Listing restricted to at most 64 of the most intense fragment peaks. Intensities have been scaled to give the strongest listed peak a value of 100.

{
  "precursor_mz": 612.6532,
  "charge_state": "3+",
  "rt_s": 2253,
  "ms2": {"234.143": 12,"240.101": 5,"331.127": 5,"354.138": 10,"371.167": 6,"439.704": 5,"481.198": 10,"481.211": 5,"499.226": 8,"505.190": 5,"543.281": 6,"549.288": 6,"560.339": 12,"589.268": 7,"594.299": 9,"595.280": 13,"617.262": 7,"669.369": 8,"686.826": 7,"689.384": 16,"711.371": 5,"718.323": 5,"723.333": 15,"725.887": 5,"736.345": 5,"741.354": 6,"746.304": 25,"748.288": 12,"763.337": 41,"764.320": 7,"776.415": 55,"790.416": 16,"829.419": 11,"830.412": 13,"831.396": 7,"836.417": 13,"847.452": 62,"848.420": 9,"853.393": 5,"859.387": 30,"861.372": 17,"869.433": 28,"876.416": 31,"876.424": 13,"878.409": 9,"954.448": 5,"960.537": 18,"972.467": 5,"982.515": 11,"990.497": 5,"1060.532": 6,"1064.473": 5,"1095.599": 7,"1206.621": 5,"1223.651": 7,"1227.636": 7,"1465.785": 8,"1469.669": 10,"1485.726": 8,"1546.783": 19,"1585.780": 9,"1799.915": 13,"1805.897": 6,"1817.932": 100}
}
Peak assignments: 234.143 = y2 +SK; 560.339 = y5 +NIV; 689.384 = y6 +E; 776.415 = y7 +S; 847.452 = y8 +A; 960.537 = y9 +I; 669.369 = y12 2+ +IE(na)L; 1465.785 = y13 +Q; 790.416 = y14 2+ +N; 371.167 = b3 +QQN; 499.226 = b4 +Q; 763.337 = b6 +IE(na); 876.416 = b7 +L; 1060.532 = b9 +IA; 1206.621 = y11-H2O; 240.101 = b2-NH3; 354.138 = b3-NH3; 481.211 = b4-H2O; 594.299 = b5-H2O; 595.280 = b5-NH3; 746.304 = b6-NH3; 859.387 = b7-NH3; 972.467 = b8-NH3; 1485.726 = b13-H2O; 1585.780 = b14-NH3; 848.420 = a7; 331.127 = int. SEN
Candidates, best first:
* QQNQIELIASENIVSK plus a sodium ion in place of a proton (+21.982 Da), site not determined [0.90]
From protein: Serine hydroxymethyltransferase (glyA, Q9A8J6)
Location: 33-48
Species: Caulobacter vibrioides
Neutral mass: 1834.938 Da

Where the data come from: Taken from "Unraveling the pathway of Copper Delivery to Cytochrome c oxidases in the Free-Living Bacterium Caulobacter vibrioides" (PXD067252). The specimen is from Caulobacter vibrioides NA1000. Experimental condition: strain: NA1000; material: whole cells. enzyme=trypsin. The spectra were recorded on timsTOF Pro.